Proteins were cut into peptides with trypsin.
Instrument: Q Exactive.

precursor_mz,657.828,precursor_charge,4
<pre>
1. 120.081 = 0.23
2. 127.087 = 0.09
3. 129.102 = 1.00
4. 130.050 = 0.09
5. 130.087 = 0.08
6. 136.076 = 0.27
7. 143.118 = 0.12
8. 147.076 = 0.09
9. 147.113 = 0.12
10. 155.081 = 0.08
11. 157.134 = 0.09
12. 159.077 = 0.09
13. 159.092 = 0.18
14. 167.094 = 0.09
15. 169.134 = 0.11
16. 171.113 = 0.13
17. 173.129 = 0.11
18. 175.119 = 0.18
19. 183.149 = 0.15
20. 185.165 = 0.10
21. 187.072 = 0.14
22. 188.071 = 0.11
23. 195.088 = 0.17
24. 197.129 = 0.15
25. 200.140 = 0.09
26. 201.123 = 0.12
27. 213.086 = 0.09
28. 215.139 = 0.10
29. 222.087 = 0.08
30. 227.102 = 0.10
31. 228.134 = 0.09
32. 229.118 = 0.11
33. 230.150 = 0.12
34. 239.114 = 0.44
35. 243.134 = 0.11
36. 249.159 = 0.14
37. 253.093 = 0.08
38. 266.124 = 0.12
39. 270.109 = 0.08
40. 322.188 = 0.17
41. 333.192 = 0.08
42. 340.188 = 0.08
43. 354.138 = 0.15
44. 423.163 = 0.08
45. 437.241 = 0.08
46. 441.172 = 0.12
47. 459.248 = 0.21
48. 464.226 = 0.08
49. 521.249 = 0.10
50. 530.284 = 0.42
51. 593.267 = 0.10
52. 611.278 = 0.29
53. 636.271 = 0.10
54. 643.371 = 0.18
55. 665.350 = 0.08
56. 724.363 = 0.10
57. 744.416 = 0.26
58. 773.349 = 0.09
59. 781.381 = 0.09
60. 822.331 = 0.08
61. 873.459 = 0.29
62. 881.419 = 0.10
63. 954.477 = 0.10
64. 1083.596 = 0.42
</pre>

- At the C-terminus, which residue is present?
  It is arginine (R).

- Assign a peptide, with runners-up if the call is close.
  THDSIGLGEDGPTHQPIETLAHFR (prob. 0.99)

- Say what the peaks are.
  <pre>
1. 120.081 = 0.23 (immonium F)
2. 127.087 = 0.09 (int. GP-28)
3. 129.102 = 1.00 (unknown)
4. 130.050 = 0.09 (unknown)
5. 130.087 = 0.08 (unknown)
6. 136.076 = 0.27 (unknown)
7. 143.118 = 0.12 (int. IG-28)
8. 147.076 = 0.09 (unknown)
9. 147.113 = 0.12 (unknown)
10. 155.081 = 0.08 (int. GP)
11. 157.134 = 0.09 (unknown)
12. 159.077 = 0.09 (int. GE-28)
13. 159.092 = 0.18 (unknown)
14. 167.094 = 0.09 (unknown)
15. 169.134 = 0.11 (unknown)
16. 171.113 = 0.13 (int. IG)
17. 173.129 = 0.11 (int. SI-28)
18. 175.119 = 0.18 (y1)
19. 183.149 = 0.15 (unknown)
20. 185.165 = 0.10 (unknown)
21. 187.072 = 0.14 (int. GE)
22. 188.071 = 0.11 (unknown)
23. 195.088 = 0.17 (unknown)
24. 197.129 = 0.15 (int. TL-18)
25. 200.140 = 0.09 (unknown)
26. 201.123 = 0.12 (int. SI)
27. 213.086 = 0.09 (unknown)
28. 215.139 = 0.10 (int. TL)
29. 222.087 = 0.08 (unknown)
30. 227.102 = 0.10 (unknown)
31. 228.134 = 0.09 (int. GLG)
32. 229.118 = 0.11 (unknown)
33. 230.150 = 0.12 (unknown)
34. 239.114 = 0.44 (b2)
35. 243.134 = 0.11 (int. IE)
36. 249.159 = 0.14 (unknown)
37. 253.093 = 0.08 (int. HD)
38. 266.124 = 0.12 (int. HQ)
39. 270.109 = 0.08 (int. DGP)
40. 322.188 = 0.17 (y2)
41. 333.192 = 0.08 (unknown)
42. 340.188 = 0.08 (int. PIE)
43. 354.138 = 0.15 (b3)
44. 423.163 = 0.08 (b4-18)
45. 437.241 = 0.08 (unknown)
46. 441.172 = 0.12 (b4)
47. 459.248 = 0.21 (y3)
48. 464.226 = 0.08 (int. PTHQ)
49. 521.249 = 0.10 (unknown)
50. 530.284 = 0.42 (y4)
51. 593.267 = 0.10 (b6-18)
52. 611.278 = 0.29 (b6)
53. 636.271 = 0.10 (unknown)
54. 643.371 = 0.18 (y5)
55. 665.350 = 0.08 (unknown)
56. 724.363 = 0.10 (b7)
57. 744.416 = 0.26 (y6)
58. 773.349 = 0.09 (b15^2)
59. 781.381 = 0.09 (b8)
60. 822.331 = 0.08 (unknown)
61. 873.459 = 0.29 (y7)
62. 881.419 = 0.10 (unknown)
63. 954.477 = 0.10 (unknown)
64. 1083.596 = 0.42 (y9)
</pre>

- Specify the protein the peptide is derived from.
  Transketolase (AA0117_g10741, A0A177DW17, Alternaria alternata), residues 467 to 490; the same sequence is also encoded elsewhere (other genes: 3).

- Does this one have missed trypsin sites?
  Zero.